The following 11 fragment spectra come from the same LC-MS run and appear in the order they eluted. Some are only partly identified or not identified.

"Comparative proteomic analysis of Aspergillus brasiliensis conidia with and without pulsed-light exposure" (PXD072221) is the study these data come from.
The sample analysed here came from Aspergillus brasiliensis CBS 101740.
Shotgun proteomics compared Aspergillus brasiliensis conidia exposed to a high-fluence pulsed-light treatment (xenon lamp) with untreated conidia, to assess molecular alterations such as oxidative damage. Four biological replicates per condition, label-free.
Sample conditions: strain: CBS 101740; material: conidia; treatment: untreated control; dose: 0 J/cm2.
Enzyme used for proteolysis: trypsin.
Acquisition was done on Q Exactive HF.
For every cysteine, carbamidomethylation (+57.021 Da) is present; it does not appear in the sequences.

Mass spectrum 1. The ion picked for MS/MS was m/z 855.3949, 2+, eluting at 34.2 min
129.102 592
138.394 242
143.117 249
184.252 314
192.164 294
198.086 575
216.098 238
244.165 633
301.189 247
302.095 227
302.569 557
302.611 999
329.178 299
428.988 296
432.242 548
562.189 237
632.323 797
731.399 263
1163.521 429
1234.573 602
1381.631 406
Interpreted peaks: y4 = 432.24, y6 +AE = 632.32, y7 +V = 731.40, y12 = 1234.57, y13 +M[+15.9949] = 1381.63, b3 +GTG = 216.10, b4 +L = 329.18, y1-H2O = 129.10, b3-H2O = 198.09, a4 = 301.19
Candidates, best first:
  GTGLM[+15.9949]SGNNMVAEGVEK, probability 0.65
  GTGLMSGNNM[+15.9949]VAEGVEK, probability 0.25
Measured neutral mass: 1708.775 Da

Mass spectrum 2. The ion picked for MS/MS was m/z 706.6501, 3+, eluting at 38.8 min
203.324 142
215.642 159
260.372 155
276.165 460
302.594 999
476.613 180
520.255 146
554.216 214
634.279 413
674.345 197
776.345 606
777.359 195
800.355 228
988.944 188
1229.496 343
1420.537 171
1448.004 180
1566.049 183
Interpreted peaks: y2 +TR = 276.17, y6 = 634.28, y8 +AA = 776.35, b5 = 554.22, b7 +VF = 800.36, b11 = 1229.50
Candidates, best first:
  ADTEHVFEGQDLAAGGEDTR, probability 0.90
Matched intensity: 44%
Bond coverage: 6 of 19
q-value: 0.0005
Measured neutral mass: 2116.928 Da

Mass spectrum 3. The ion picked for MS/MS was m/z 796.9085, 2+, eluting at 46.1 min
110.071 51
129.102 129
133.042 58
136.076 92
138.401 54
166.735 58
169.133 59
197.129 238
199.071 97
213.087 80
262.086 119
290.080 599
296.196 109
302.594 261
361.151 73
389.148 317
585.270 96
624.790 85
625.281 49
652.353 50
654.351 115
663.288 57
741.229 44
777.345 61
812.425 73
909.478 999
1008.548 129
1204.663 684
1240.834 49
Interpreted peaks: y6 = 654.35, y8 +GT = 812.43, y9 +P = 909.48, y10 +V = 1008.55, y12 +PV = 1204.66, b2 +CE = 290.08, b3 +V = 389.15, b5 +PV = 585.27, a1 = 133.04, a2 = 262.09, a3 = 361.15, VP-CO internal = 169.13, VP internal = 197.13, VPV internal = 296.20
Candidates, best first:
  CEVPVVPGTPGPVER, probability 0.90
Matched intensity: 75%
Bond coverage: 6 of 14
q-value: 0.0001
Measured neutral mass: 1591.802 Da

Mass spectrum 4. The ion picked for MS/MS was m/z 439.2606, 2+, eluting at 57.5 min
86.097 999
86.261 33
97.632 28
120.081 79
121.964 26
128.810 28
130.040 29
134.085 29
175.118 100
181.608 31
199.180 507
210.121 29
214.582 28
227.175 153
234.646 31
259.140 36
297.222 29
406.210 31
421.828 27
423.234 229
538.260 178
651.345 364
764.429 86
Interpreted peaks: y1 +R = 175.12, y3 +FT = 423.23, y4 +D = 538.26, y5 +L = 651.35, y6 +L = 764.43, b2 +IL = 227.18, y2-NH3 = 259.14, y3-NH3 = 406.21, a2 = 199.18, imm. L/I = 86.10, imm. F = 120.08
Candidates, best first:
  ILLDFTR, probability 0.99
Matched intensity: 89%
Bond coverage: 5 of 6
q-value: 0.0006
Measured neutral mass: 876.507 Da

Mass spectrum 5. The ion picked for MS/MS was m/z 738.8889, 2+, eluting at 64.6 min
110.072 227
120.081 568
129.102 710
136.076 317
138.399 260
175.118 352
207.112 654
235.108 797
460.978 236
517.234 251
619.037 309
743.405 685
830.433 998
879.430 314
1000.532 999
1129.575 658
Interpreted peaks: y1 +R = 175.12, y7 = 743.41, y8 +S = 830.43, y10 +GL = 1000.53, y11 +E = 1129.58, b2 +SF = 235.11, a2 = 207.11, imm. F = 120.08
Candidates, best first:
  SFIEGLSGPEALTR, probability 0.90
Matched intensity: 69%
Bond coverage: 6 of 13
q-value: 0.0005
Measured neutral mass: 1475.763 Da

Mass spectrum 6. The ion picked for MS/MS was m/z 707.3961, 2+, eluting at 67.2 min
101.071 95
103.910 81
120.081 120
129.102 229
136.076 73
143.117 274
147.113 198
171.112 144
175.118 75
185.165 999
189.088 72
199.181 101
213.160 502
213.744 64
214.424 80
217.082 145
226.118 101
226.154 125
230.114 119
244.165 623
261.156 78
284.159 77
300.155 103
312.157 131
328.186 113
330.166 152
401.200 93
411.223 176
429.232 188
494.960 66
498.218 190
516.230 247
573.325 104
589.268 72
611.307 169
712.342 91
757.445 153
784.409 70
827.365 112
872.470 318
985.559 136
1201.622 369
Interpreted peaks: y1 +K = 147.11, y2 +P = 244.17, y5 +DTI = 573.33, y7 +AL = 757.45, y8 +D = 872.47, y9 +I = 985.56, y11 +DT = 1201.62, b2 +IV = 213.16, b3 +D = 328.19, b4 +T = 429.23, y1-H2O = 129.10, y2-H2O = 226.15, b4-H2O = 411.22, a2 = 185.17, DT-CO internal = 189.09, DT internal = 217.08, IDA internal = 300.16, DTI-H2O internal = 312.16, DTI internal = 330.17, TIDA internal = 401.20
Candidates, best first:
  IVDTIDALDTIPK, probability 0.99
Matched intensity: 66%
Bond coverage: 8 of 12
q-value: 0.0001
Measured neutral mass: 1412.778 Da

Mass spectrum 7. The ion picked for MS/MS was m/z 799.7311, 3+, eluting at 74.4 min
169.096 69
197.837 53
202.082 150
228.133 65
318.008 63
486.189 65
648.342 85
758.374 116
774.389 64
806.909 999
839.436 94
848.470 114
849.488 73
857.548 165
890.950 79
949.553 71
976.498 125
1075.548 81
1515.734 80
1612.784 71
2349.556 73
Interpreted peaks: y7 = 839.44, y8 +H = 976.50, y9 +V = 1075.55, y13 = 1515.73, y13++ = 758.37, y14 +P = 1612.78, y14++ = 806.91, y16++ +PA = 890.95, b2 +NS = 202.08, b5-H2O = 486.19, PA internal = 169.10, NL internal = 228.13
Candidates, best first:
  NSTSNLPAPPLDDVHAAFVEFR, probability 0.90
Matched intensity: 72%
Bond coverage: 7 of 21
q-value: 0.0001
Measured neutral mass: 2396.171 Da

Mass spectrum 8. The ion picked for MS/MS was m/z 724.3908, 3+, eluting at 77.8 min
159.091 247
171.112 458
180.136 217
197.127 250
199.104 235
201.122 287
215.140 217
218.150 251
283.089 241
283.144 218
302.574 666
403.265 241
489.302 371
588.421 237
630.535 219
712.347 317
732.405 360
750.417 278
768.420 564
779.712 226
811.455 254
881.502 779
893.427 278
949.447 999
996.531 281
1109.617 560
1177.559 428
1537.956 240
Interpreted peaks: y2 +AK = 218.15, y5 +GTL = 489.30, y7 +GW = 732.41, y9 +GC = 949.45, y11 +DL = 1177.56, b2 +IG = 171.11, b8 = 768.42, b9 +L = 881.50, b11 +LD = 1109.62, y2-NH3 = 201.12, b8-H2O = 750.42, TL-H2O internal = 197.13, TL internal = 215.14, imm. W = 159.09
Candidates, best first:
  IGVKPGDTLLDLGCGWGTLAK, probability 0.90
Matched intensity: 61%
Bond coverage: 9 of 20
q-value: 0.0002
Measured neutral mass: 2170.151 Da

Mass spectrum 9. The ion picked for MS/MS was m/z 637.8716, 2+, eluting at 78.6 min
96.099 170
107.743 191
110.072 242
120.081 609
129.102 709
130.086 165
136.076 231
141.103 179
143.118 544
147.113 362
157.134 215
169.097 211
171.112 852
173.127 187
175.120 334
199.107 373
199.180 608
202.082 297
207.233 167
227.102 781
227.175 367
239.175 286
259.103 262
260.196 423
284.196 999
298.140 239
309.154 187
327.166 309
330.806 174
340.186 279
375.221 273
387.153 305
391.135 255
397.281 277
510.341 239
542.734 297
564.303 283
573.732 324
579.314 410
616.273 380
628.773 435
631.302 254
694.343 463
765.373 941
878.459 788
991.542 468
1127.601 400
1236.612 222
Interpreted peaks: y1 +K = 147.11, y2 +L = 260.20, y3 +D = 375.22, y5 +GF = 579.31, y6 +D = 694.34, y7 +A = 765.37, y8 +I = 878.46, y9 +L = 991.54, b2 +VA = 171.11, b3 +I = 284.20, b4 +L = 397.28, y1-H2O = 129.10, y1-NH3 = 130.09, a2 = 143.12, IL-CO internal = 199.18, IL internal = 227.18, imm. F = 120.08
Candidates, best first:
  VAILIADGFDLK, probability 0.99
Matched intensity: 52%
Bond coverage: 9 of 11
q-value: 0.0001
Measured neutral mass: 1273.729 Da
Further peaks fit a co-eluting peptide: SNGLAPELPEDLYHLIK, 3+, precursor 637.01. Ions: b2 = 202.08, b3 = 259.10, y4 = 510.34, y9 = 1127.60, b12 = 1236.61

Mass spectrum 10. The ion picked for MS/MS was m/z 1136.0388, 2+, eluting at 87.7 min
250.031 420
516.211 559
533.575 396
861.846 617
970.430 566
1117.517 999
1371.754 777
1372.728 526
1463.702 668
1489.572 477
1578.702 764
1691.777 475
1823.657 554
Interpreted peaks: y10 = 1117.52, y13 +FAQ = 1463.70, y14 +D = 1578.70, y15 +L = 1691.78
Candidates, best first:
  DSTYLLDFAQFTFSTSSQGR, probability 0.60
Measured neutral mass: 2270.063 Da

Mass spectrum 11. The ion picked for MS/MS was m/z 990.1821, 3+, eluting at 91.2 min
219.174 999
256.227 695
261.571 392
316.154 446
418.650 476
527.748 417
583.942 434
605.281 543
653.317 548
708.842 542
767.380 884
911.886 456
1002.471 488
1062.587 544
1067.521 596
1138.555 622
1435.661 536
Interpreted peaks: y5 = 605.28, y9 = 1067.52, y10 +A = 1138.56
Candidates, best first:
  IPAFEGANGFTLSEVIAIAVYVTSQNEK, probability 0.60
Measured neutral mass: 2967.524 Da